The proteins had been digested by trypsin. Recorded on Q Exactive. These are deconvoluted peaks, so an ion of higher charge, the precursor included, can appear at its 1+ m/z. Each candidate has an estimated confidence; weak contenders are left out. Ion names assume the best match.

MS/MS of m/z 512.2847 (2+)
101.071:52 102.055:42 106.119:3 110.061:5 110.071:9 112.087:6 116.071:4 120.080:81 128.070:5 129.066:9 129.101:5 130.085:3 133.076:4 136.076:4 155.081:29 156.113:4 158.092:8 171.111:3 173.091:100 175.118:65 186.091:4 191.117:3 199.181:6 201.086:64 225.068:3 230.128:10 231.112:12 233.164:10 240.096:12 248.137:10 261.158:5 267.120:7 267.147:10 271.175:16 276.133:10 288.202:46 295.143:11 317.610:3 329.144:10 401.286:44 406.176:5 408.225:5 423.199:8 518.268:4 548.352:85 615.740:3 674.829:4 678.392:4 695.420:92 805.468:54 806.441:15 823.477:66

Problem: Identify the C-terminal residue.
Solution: Arginine, i.e. R.

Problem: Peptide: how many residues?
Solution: 8 residues long.

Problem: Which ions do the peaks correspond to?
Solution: {"y1": 175.118, "y2": 288.202, "y3": 401.286, "y4": 548.352, "y5": 695.420, "y6": 823.477, "b2": 201.086, "b3": 329.144, "y1-NH3": 158.092, "y2-NH3": 271.175, "y5-NH3": 678.392, "a2": 173.091, "internal-FI-CO": 233.164, "internal-QF-CO": 248.137, "internal-FI": 261.158, "internal-FF-CO": 267.147, "internal-QF": 276.133, "internal-FF": 295.143, "internal-FFI": 408.225, "internal-QFF": 423.199, "imm Q": 101.071, "imm E": 102.055, "imm R-NH3": 112.087, "imm F": 120.080}

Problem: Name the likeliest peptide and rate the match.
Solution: AEQFFILR
Confidence in the match: 99%
Alternative assignments: none in contention